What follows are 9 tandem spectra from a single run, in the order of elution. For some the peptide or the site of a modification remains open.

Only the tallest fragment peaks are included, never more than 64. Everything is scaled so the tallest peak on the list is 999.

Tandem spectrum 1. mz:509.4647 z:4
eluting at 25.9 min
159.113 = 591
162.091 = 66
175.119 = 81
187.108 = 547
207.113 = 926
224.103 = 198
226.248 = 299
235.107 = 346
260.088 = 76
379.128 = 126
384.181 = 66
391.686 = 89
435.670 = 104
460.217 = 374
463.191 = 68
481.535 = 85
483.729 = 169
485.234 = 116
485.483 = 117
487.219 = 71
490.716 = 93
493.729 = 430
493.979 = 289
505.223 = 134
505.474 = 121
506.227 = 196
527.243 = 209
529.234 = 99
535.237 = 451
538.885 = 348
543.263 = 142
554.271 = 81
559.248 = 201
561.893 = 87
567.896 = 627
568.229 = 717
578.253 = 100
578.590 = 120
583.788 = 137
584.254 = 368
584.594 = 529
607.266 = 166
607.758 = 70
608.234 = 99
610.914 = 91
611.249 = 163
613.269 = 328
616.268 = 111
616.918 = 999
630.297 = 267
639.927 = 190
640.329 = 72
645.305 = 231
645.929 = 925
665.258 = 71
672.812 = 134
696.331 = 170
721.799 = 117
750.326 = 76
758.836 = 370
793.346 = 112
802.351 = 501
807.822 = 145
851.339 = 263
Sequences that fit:
1. VSFSGDLNHS[+79.9663]GSHSGSHSR (prob. 0.65)
2. VSFSGDLNHSGS[+79.9663]HSGSHSR (prob. 0.30)
The doubt is over which residue is modified.
Neutral mass: 2033.830 Da
Fragment matches under the best match: 159.11 a2; 175.12 y1; 187.11 b2; 207.11 int SF-CO; 235.11 int SF; 260.09 int SGD; 384.18 y7^2; 460.22 b5-H2O; 481.54 y13^3; 490.72 y10-H3PO4^2; 538.89 y15^3; 543.26 y5; 559.25 y11-H3PO4^2; 567.90 y16^3; 568.23 y16^3 13C; 608.23 y11^2; 613.27 y6-NH3; 616.27 y12-H3PO4^2; 616.92 y17^3; 630.30 y6; 645.93 y18^3; 665.26 y12^2; 672.81 y13-H3PO4^2; 721.80 y13^2; 750.33 y7-NH3; 758.84 y15-H3PO4^2; 802.35 y16-H3PO4^2; 807.82 y15^2; 851.34 y16^2

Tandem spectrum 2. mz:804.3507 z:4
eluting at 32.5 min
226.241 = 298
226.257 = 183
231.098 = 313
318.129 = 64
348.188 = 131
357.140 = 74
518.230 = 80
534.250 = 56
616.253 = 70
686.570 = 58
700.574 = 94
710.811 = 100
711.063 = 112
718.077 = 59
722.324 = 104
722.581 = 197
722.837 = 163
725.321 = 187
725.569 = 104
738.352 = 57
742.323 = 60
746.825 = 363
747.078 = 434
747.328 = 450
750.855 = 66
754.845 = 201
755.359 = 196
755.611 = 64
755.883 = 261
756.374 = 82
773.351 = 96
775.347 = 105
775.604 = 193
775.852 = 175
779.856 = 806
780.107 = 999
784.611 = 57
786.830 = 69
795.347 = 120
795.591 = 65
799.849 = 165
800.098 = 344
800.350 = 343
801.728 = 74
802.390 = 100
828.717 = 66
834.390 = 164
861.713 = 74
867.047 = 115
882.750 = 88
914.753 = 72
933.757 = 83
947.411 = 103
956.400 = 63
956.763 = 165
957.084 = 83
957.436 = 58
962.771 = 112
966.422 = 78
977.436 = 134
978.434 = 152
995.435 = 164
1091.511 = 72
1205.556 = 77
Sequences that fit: unassigned
Neutral mass: 3213.374 Da

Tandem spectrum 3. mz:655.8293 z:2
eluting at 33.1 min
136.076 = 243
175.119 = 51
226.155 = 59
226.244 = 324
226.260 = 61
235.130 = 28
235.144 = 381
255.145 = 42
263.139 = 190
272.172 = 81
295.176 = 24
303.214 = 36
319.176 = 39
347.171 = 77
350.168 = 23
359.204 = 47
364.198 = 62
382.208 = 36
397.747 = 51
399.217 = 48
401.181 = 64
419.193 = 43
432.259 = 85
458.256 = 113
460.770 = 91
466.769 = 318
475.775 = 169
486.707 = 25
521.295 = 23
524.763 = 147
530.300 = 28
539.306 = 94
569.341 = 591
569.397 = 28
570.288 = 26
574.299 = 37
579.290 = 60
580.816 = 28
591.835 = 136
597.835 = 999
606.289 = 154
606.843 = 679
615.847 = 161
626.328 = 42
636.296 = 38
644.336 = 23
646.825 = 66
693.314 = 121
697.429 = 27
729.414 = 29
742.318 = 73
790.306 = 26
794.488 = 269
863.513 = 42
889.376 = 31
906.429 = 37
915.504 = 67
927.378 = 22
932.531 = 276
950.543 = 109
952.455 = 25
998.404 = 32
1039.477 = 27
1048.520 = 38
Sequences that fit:
1. YVSS[+79.9663]PKPISPR (prob. 0.99)
Calculated monoisotopic mass: 1309.6432 Da
Share of listed intensity explained: 49%
Cleavages seen: 9 of 10
Neutral mass: 1309.644 Da
Order not shown by the fragments: P7-I8
Fragment matches: 136.08 immonium Y; 175.12 y1; 226.16 int PK; 235.14 a2; 255.15 y2-NH3; 263.14 b2; 272.17 y2; 350.17 b3; 359.20 y3; 397.75 y7^2; 419.19 b4-H3PO4; 432.26 y8-H3PO4^2; 475.78 y9-H3PO4^2; 524.76 y9^2; 569.34 y5; 574.30 y10^2; 606.84 prec-H3PO4^2; 644.34 b6-H3PO4; 646.83 prec-H2O^2; 697.43 y6; 742.32 b6; 794.49 y7; 863.51 y8-H3PO4; 950.54 y9-H3PO4; 952.46 b8; 1039.48 b9; 1048.52 y9

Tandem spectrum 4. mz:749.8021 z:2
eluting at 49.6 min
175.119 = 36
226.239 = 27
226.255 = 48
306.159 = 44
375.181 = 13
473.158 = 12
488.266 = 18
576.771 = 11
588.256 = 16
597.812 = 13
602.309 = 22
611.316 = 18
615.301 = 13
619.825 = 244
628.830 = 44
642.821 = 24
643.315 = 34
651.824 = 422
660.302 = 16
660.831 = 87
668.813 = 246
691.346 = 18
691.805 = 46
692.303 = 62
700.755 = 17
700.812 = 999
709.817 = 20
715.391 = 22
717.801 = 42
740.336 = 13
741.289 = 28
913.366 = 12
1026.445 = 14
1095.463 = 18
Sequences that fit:
1. TM[+15.9949]RNS[+79.9663]LNIS[+79.9663]MR (prob. 0.95)
2. T[+79.9663]M[+15.9949]RNSLNIS[+79.9663]MR (prob. 0.05)
The doubt is over which residue is modified.
Calculated monoisotopic mass: 1497.5871 Da
Share of listed intensity explained: 48%
Cleavages seen: 4 of 10
Neutral mass: 1497.590 Da
Order not shown by the fragments: T1-N7
Fragment matches under the best match: 175.12 y1; 306.16 y2; 375.18 y3-H3PO4; 473.16 y3; 488.27 y4-H3PO4; 576.77 y9-H3PO4^2; 588.26 b5-H3PO4; 602.31 y5-H3PO4; 700.81 prec-H3PO4^2; 715.39 y6-H3PO4; 717.80 prec-CH4SO^2; 741.29 prec-NH3^2; 913.37 b7; 1026.45 b8; 1095.46 b9-H3PO4

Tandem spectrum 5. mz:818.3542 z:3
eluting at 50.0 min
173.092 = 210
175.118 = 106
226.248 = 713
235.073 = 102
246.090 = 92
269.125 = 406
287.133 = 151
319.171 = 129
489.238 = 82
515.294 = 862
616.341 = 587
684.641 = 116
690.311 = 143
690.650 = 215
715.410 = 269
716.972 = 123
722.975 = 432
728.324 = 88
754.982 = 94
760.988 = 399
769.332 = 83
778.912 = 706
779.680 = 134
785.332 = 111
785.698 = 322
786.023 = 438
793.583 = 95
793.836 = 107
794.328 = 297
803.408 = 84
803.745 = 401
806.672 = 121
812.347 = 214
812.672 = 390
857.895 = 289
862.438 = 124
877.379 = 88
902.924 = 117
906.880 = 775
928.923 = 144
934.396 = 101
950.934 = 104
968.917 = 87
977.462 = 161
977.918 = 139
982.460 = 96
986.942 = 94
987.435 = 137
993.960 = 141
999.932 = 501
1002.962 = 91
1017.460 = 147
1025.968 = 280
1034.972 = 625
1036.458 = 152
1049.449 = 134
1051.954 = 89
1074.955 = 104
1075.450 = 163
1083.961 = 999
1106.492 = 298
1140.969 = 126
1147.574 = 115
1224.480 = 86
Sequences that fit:
1. ATNPDSNGSS[+79.9663]HGTGLDM[+15.9949]VTPVSGR (prob. 0.40)
2. ATNPDSNGS[+79.9663]SHGTGLDM[+15.9949]VTPVSGR (prob. 0.30)
3. ATNPDSNGSSHGT[+79.9663]GLDM[+15.9949]VTPVSGR (prob. 0.25)
The doubt is over which residue is modified.
Neutral mass: 2452.041 Da
Fragment matches under the best match: 173.09 b2; 175.12 y1; 269.13 b3-H2O; 287.13 b3; 319.17 y3; 489.24 y9^2; 515.29 y5; 616.34 y6; 715.41 y7; 722.98 y21^3; 760.99 y22^3; 785.70 prec-H3PO4^3; 812.35 prec-H2O^3; 812.67 prec-NH3^3; 862.44 y8; 877.38 y17^2; 928.92 y19-H3PO4^2; 934.40 y18^2; 968.92 y19-H2O^2; 977.46 y9; 977.92 y19^2; 1034.97 y21-H3PO4^2; 1051.95 y21-CH4SO^2; 1074.96 y21-H2O^2; 1075.45 y21-NH3^2; 1083.96 y21^2; 1140.97 y22^2; 1147.57 y11

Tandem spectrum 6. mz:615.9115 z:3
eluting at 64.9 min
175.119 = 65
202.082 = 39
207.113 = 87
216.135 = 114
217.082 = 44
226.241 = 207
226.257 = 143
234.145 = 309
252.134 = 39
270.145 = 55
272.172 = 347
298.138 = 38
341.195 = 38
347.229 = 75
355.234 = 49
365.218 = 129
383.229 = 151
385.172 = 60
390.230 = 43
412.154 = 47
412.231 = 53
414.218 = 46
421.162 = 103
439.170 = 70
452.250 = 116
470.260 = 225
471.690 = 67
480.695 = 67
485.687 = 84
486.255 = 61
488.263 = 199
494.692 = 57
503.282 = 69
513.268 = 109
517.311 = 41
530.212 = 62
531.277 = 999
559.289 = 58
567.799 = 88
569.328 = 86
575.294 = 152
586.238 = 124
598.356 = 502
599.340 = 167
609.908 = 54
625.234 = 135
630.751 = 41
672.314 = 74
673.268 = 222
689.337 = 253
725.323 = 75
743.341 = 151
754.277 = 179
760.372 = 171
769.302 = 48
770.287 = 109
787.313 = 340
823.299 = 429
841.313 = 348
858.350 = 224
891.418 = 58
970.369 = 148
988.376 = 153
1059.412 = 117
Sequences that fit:
1. SRS[+79.9663]VDESFANSFS[+79.9663]PR (prob. 0.75)
2. S[+79.9663]RSVDESFANSFS[+79.9663]PR (prob. 0.25)
The doubt is over which residue is modified.
Neutral mass: 1844.713 Da
Fragment matches under the best match: 175.12 y1; 202.08 int NS; 217.08 int ES; 272.17 y2; 341.20 y3-H3PO4; 412.15 b7-H2O^2; 412.23 b4-H3PO4; 421.16 b7^2; 439.17 y3; 485.69 b8-H2O^2; 488.26 y4-H3PO4; 494.69 b8^2; 530.21 b9^2; 575.29 y5-H3PO4; 586.24 y4; 609.91 prec-H2O^3; 625.23 b5; 630.75 b11^2; 673.27 y5; 689.34 y6-H3PO4; 754.28 b6; 760.37 y7-H3PO4; 769.30 y6-H2O; 770.29 y6-NH3; 787.31 y6; 823.30 b7-H2O; 841.31 b7; 858.35 y7; 970.37 b8-H2O; 988.38 b8; 1059.41 b9

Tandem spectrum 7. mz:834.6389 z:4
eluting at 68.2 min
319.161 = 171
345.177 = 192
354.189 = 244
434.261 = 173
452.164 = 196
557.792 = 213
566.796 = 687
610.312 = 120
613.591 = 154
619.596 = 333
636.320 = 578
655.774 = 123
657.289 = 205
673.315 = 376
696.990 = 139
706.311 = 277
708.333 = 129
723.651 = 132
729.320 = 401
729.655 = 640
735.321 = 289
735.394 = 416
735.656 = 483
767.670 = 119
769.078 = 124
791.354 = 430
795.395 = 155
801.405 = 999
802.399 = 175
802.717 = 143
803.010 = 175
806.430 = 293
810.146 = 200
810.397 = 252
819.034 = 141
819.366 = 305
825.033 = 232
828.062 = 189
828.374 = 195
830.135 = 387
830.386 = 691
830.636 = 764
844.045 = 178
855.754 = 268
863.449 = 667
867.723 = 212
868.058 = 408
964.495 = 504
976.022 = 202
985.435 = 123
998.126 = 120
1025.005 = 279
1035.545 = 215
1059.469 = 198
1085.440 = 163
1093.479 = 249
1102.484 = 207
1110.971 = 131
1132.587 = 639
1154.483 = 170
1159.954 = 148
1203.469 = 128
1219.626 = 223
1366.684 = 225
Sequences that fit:
1. KTDGSTT[+79.9663]PAYAHGQHHSIFSPATGAVSDSSLK (prob. 0.30)
2. KTDGS[+79.9663]TTPAYAHGQHHSIFSPATGAVSDSSLK (prob. 0.30)
3. KTDGST[+79.9663]TPAYAHGQHHSIFSPATGAVSDSSLK (prob. 0.10)
4. KTDGSTTPAY[+79.9663]AHGQHHSIFSPATGAVSDSSLK (prob. 0.10)
The doubt is over which residue is modified.
Neutral mass: 3334.526 Da
Fragment matches under the best match: 345.18 b3; 434.26 y4; 557.79 y12-H2O^2; 566.80 y12^2; 610.31 y13^2; 619.60 b17^3; 636.32 y6; 655.77 b12^2; 657.29 b18^3; 673.32 b7-H3PO4; 706.31 b19^3; 735.32 b20^3; 735.39 y7; 735.66 b20^3 13C; 767.67 b21^3; 791.35 b22^3; 806.43 y8; 810.15 prec-H3PO4^4; 810.40 prec-H3PO4^4 13C; 825.03 b23^3; 830.14 prec-H2O^4; 830.39 prec-NH3^4; 830.64 prec-NH3^4 13C; 844.05 b24^3; 855.75 y25^3; 863.45 y9; 867.72 b25^3; 868.06 b25^3 13C; 964.50 y10; 985.44 b18^2; 1093.48 b20-H2O^2; 1102.48 b20^2; 1132.59 y12; 1219.63 y13; 1366.68 y14

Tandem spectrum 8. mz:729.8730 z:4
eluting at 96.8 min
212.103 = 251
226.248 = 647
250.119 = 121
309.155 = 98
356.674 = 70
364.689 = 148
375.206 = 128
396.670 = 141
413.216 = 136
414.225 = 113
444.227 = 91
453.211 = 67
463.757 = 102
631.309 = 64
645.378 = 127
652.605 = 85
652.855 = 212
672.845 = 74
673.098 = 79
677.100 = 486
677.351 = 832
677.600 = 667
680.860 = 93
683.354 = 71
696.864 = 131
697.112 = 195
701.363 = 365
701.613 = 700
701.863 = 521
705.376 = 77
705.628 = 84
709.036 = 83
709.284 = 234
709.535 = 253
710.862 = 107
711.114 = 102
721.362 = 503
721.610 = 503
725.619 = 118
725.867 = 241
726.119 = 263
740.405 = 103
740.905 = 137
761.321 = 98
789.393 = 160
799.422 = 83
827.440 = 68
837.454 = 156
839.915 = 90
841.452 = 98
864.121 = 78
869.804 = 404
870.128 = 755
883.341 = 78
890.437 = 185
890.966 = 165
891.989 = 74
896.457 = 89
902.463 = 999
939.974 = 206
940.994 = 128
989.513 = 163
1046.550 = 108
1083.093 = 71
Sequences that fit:
1. NPPPDAPHLVVTTPDIESLRPKS[+79.9663]PMK (prob. 0.80)
2. NPPPDAPHLVVTTPDIES[+79.9663]LRPKSPMK (prob. 0.05)
The doubt is over which residue is modified.
Neutral mass: 2915.463 Da
Fragment matches under the best match: 212.10 b2; 309.16 b3; 375.21 y3; 444.23 y4-H3PO4; 677.10 y24^4; 677.35 y24^4 13C; 677.60 y24^4 13C2; 683.35 y11^2; 701.36 y25^4; 701.61 y25^4 13C; 701.86 y25^4 13C2; 705.38 prec-H3PO4^4; 705.63 prec-H3PO4^4 13C; 725.62 prec-NH3^4; 725.87 prec-NH3^4 13C; 726.12 prec-NH3^4 13C2; 740.41 y13-H3PO4^2; 740.91 y13-H3PO4^2 13C; 789.39 y13^2; 799.42 y21^3; 839.92 y14^2; 841.45 y15-H3PO4^2; 890.44 y15^2; 902.46 y24^3; 939.97 y16^2; 989.51 y17^2

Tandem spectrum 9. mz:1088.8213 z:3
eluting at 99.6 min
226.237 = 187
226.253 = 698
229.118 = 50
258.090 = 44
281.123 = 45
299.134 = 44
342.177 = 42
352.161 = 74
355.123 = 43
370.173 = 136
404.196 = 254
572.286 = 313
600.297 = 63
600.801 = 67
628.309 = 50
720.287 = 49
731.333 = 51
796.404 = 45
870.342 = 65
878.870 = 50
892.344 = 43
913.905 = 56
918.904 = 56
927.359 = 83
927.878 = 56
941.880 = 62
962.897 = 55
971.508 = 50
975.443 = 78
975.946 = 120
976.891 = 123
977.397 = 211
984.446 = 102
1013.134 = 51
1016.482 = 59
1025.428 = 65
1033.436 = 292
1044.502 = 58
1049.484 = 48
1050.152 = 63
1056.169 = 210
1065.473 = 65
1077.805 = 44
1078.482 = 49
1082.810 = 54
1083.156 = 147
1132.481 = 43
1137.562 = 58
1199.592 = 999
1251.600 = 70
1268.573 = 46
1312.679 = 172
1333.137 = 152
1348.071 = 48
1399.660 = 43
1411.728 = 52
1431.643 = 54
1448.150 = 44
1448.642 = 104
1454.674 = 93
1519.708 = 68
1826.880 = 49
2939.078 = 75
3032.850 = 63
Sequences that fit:
1. APGGSPTYSTGS[+79.9663]SAHWDNVIPMGTLQPAPC[+57.0215]K (prob. 0.25)
2. APGGSPTYSTGSS[+79.9663]AHWDNVIPMGTLQPAPC[+57.0215]K (prob. 0.25)
3. APGGSPTYS[+79.9663]TGSSAHWDNVIPMGTLQPAPC[+57.0215]K (prob. 0.25)
4. APGGSPTYST[+79.9663]GSSAHWDNVIPMGTLQPAPC[+57.0215]K (prob. 0.10)
The doubt is over which residue is modified.
Neutral mass: 3263.442 Da
Fragment matches under the best match: 258.09 int PC[+57.0215]; 299.13 int PGGS; 342.18 a5; 352.16 b5-H2O; 370.17 b5; 404.20 y3; 572.29 y5; 600.30 y11^2; 600.80 y11^2 13C; 628.31 int PMGTLQ; 731.33 b8; 796.40 y7-NH3; 870.34 b17^2; 927.36 b18^2; 971.51 y9; 976.89 b19^2; 977.40 b19^2 13C; 984.45 b20-H3PO4^2; 1033.44 b20^2; 1056.17 prec-H3PO4^3; 1082.81 prec-H2O^3; 1083.16 prec-NH3^3; 1132.48 b13-H3PO4; 1199.59 y11; 1312.68 y12; 1411.73 y13; 1448.15 y26^2; 1448.64 y26^2 13C; 1826.88 y16

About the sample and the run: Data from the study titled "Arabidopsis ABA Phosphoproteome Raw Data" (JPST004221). The sample is from Arabidopsis thaliana. Conditions of this sample: strain: Col-0; genotype: wild type; material: root; treatment: abscisic acid (ABA); dose: 50 µM; time: 0 min; extract: phosphopeptide enrichment (HAMMOC). The digesting enzyme was trypsin. Spectra from Q Exactive, fragmentation method HCD.